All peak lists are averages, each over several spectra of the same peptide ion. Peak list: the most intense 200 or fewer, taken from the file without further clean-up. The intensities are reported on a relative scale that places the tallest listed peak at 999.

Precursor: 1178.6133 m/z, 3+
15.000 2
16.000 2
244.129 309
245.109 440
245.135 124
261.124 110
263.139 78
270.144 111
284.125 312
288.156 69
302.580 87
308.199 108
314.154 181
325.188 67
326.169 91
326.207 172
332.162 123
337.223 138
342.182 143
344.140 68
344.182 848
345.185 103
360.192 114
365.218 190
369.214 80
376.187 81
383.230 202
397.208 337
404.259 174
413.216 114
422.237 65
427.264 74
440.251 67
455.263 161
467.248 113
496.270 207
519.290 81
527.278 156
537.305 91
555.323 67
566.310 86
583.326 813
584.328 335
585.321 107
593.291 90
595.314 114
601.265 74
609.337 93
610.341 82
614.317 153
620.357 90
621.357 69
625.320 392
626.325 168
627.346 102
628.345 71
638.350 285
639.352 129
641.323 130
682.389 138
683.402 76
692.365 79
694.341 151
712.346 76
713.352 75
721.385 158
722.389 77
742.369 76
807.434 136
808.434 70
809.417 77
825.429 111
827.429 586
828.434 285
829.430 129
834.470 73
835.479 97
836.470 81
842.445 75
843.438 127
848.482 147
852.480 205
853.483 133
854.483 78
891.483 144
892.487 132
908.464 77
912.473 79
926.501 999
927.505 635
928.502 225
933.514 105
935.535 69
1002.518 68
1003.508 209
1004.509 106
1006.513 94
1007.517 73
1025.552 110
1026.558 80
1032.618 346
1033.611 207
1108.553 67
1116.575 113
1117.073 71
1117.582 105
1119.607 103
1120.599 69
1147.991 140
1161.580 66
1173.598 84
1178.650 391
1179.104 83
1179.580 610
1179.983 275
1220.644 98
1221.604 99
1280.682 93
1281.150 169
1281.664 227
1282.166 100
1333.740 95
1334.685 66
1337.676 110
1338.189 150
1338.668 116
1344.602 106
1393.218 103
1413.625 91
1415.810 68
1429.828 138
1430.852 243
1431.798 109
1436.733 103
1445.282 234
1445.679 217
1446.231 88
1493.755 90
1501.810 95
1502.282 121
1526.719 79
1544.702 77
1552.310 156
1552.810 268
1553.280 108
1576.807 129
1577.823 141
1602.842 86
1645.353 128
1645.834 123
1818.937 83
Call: MISVTLSQLTDILN[+0.9840]GELQGADITLDAVTTDTRK
ID confidence: 0.99
Chemical formula: C150H257N39O56S; Intensity explained: 22%; Protein match: UDP-N-acetylmuramoyl-tripeptide--D-alanyl-D-alanine ligase (murF, P11880); Protein positions: 1-33; Residues the ladder does not order: M1-I2, S7-Q8, T10-I12, G15-Q18, G19-D21, A26-V27, T31-K33
Matched peaks:
| m/z | ion |
|---|---|
| 314.154 | b3-H2O |
| 332.162 | b3 |
| 404.259 | y3 |
| 413.216 | b4-H2O |
| 519.290 | y4 |
| 620.357 | y5 |
| 621.357 | y5 isotope |
| 627.346 | b6-H2O |
| 628.345 | b6-H2O isotope |
| 721.385 | y6 |
| 722.389 | y6 isotope |
| 842.445 | b8-H2O |
| 843.438 | b8-NH3 |
| 891.483 | y8 |
| 892.487 | y8 isotope |
| 1002.518 | y19++ |
| 1006.513 | y9 |
| 1007.517 | y9 isotope |
| 1116.575 | y21++ |
| 1117.073 | y21++ isotope |
| 1117.582 | y21++ 2nd isotope |
| 1119.607 | y10 |
| 1120.599 | y10 isotope |
| 1220.644 | y11 |
| 1221.604 | y23-H2O++ |
| 1281.150 | y24++ |
| 1281.664 | y24++ isotope |
| 1282.166 | y24++ 2nd isotope |
| 1333.740 | y12 |
| 1337.676 | y25++ |
| 1338.189 | y25++ isotope |
| 1393.218 | y26-NH3++ |
| 1415.810 | b13 |
| 1436.733 | y27-NH3++ |
| 1445.282 | y27++ |
| 1501.810 | y28++ |
| 1552.310 | y29++ |
| 1552.810 | y29++ isotope |
| 1576.807 | y15 |
| 1577.823 | y15 isotope |
| 1645.353 | y31++ |
| 1645.834 | y31++ isotope |

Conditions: The sample comes from Escherichia coli. Fragmented using HCD.